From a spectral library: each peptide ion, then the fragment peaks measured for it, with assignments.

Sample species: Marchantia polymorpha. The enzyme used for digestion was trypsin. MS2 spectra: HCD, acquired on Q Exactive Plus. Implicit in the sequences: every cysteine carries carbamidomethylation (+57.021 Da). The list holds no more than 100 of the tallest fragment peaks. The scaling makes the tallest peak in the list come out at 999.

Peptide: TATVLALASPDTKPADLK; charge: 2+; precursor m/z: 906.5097
	100.723(145)
	101.071(392)
	129.102(126) <y1-H2O>
	130.086(87) <y1-NH3>
	136.075(98)
	147.112(302) <y1>
	169.097(81) <PA internal>
	173.092(61) <b2>
	175.119(69)
	183.112(77)
	200.139(466)
	213.086(60) <PD internal>
	214.155(94)
	228.134(351)
	230.113(140)
	242.148(120)
	245.160(59)
	254.149(66)
	256.129(213) <b3-H2O>
	258.108(304)
	260.196(373) <y2>
	274.139(170) <b3>
	312.117(60)
	329.145(158)
	339.165(115)
	355.196(337) <b4-H2O>
	356.192(383)
	361.244(141)
	367.234(85)
	373.206(273) <b4>
	381.176(66)
	385.244(73) <ATVL internal>
	426.233(68)
	442.228(110) <PDTK internal>
	450.270(60)
	458.299(63)
	468.209(71)
	468.281(189) <b5-H2O>
	485.234(261)
	486.297(137)
	511.244(64)
	521.307(198)
	524.308(351)
	539.318(425) <b6-H2O>
	543.314(465) <y5>
	556.267(66)
	557.328(273) <b6>
	610.350(59)
	623.380(124)
	628.353(109) <y12²⁺>
	634.390(68)
	652.405(178) <b7-H2O>
	663.863(58) <y13²⁺>
	670.414(117) <b7>
	671.407(71) <y6>
	694.412(82)
	720.407(139) <y14²⁺>
	723.435(107) <b8-H2O>
	731.853(81)
	741.448(98) <b8>
	752.838(114)
	769.938(88) <y15²⁺>
	772.455(229) <y7>
	774.868(75)
	781.447(248)
	783.380(157)
	783.881(212)
	820.457(61) <y16²⁺>
	828.479(66) <b9>
	880.506(101)
	896.912(82)
	897.485(150)
	984.534(672) <y9>
	996.484(74)
	1040.545(149)
	1041.535(93)
	1071.564(736) <y10>
	1077.431(85)
	1133.542(102)
	1134.550(168)
	1141.591(115)
	1142.601(855) <y11>
	1180.590(62)
	1198.608(167)
	1237.618(69)
	1239.495(81)
	1240.483(107)
	1241.502(144)
	1255.662(999)
	1256.642(346)
	1288.592(153)
	1326.703(864)
	1327.687(332)
	1328.643(71)
	1437.688(78)
	1439.810(203) <y14>
	1455.711(305)
	1465.683(101)
	1552.822(229) <b16>
	1569.661(96)
ID confidence: very high, 99%

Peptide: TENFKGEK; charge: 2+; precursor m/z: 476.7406
	100.076(19)
	101.071(23)
	102.055(27) <E immonium>
	104.053(14)
	112.087(49)
	113.071(28)
	115.087(47)
	116.071(30)
	120.081(20) <F immonium>
	128.070(18)
	128.081(14)
	129.102(193) <y1-H2O>
	129.112(16)
	130.086(87) <y1-NH3>
	140.070(28)
	141.065(15)
	143.117(21)
	147.113(224) <y1>
	157.133(38)
	158.056(46)
	158.092(81)
	159.076(38)
	167.055(37)
	168.065(38)
	171.113(30)
	173.129(35)
	175.119(930)
	175.134(23)
	185.092(53)
	185.128(58)
	187.071(79)
	199.108(14)
	201.124(38)
	203.102(259) <a2>
	204.134(18)
	212.104(14)
	213.087(21) <b2-H2O>
	215.139(25)
	217.118(14)
	221.085(14)
	225.043(34)
	228.170(18)
	230.114(27)
	231.097(237) <b2>
	234.124(15)
	239.094(96)
	240.136(13)
	242.150(14)
	242.186(29)
	244.178(28)
	246.157(15)
	246.180(186)
	255.108(44)
	256.165(17)
	258.144(20) <y2-H2O>
	260.197(65)
	262.140(26)
	263.142(40)
	273.119(271)
	274.177(17)
	275.172(29)
	276.174(57)
	290.119(15)
	290.145(999)
	295.102(50)
	299.063(39)
	302.096(54)
	313.114(15)
	329.187(17)
	330.167(20)
	333.176(65) <y3>
	345.139(22) <b3>
	369.123(52)
	384.147(15)
	387.247(29)
	414.272(15)
	415.276(17)
	417.212(37) <y7-H2O²⁺>
	426.216(22) <y7²⁺>
	430.267(26)
	434.190(27)
	441.172(165)
	442.167(33)
	449.726(19)
	458.198(60)
	458.271(13)
	458.720(16)
	459.180(203)
	461.273(25) <y4>
	467.734(25) <p-H2O²⁺>
	576.279(25)
	590.325(13) <y5-H2O>
	608.342(48) <y5>
	705.355(40) <y6-NH3>
	706.347(16)
	722.381(181) <y6>
	806.374(14) <b7>
	834.398(15) <y7-NH3>
	851.425(38) <y7>
	862.404(15)
ID confidence: very high, 99%